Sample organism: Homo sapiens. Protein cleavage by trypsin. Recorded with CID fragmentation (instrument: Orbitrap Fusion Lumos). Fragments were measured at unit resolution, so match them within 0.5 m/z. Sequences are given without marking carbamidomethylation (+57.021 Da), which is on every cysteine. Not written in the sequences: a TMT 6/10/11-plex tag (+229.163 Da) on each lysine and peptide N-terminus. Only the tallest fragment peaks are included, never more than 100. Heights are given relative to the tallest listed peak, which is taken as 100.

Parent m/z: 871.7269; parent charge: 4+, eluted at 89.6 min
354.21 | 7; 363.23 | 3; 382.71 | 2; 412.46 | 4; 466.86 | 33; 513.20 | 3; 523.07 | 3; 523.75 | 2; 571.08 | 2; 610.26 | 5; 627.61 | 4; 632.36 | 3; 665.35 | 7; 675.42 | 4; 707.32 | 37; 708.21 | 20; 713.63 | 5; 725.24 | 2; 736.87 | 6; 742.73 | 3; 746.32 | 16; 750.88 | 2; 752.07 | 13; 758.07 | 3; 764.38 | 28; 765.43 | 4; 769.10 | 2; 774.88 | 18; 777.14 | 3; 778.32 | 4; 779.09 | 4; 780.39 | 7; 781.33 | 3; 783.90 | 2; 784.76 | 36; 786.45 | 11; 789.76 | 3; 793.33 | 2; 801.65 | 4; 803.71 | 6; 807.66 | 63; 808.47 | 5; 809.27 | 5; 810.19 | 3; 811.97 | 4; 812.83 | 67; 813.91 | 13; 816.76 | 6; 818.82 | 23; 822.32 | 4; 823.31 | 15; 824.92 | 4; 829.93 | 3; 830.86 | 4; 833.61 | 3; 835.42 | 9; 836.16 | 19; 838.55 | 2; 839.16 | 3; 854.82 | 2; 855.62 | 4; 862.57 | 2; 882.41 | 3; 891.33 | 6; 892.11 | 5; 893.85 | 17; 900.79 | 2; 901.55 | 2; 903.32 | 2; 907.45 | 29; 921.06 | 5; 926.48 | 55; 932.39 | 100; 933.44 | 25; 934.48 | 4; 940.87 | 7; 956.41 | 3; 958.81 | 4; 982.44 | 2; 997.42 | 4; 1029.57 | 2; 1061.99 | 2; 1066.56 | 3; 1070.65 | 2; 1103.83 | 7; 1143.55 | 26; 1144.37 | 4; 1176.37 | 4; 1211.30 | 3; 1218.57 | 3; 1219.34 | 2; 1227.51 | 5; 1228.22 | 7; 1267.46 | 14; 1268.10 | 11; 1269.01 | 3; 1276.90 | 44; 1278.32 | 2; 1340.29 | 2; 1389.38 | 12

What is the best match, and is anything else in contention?
S(ph)KS(ph)PPKVPIVIQDDSLPAGPPPQIR (99%)

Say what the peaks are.
ion	m/z
y(4)	513.20
y(5)	610.26
y(6)	707.32
y(7)	764.38
y(8)	835.42
y(9)	932.39
y(9)++	466.86
b(16)++	1276.90
b(18)+++	907.45
b(19)++	1389.38
b(3)-H3PO4	823.31
b(14)-H3PO4+++	752.07
b(16)-H3PO4+++	818.82
b(19)-H3PO4++	1340.29
b(19)-H3PO4+++	893.85
y(7)-H2O or y(14)++	746.32
b(7)++ or b(8)-H3PO4++	786.45
b(19)+++ or b(20)-H3PO4+++	926.48
b(16)-NH3++ or b(16)-H2O++	1268.10
y(6) isotope	708.21
y(7) isotope	765.43
y(9) isotope	933.44

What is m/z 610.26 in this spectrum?
The ion y(5) gives the peak at m/z 610.26; it corresponds to the last 5 residues (PPQIR), charge 1+.

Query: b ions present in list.
b16, b18 and b19.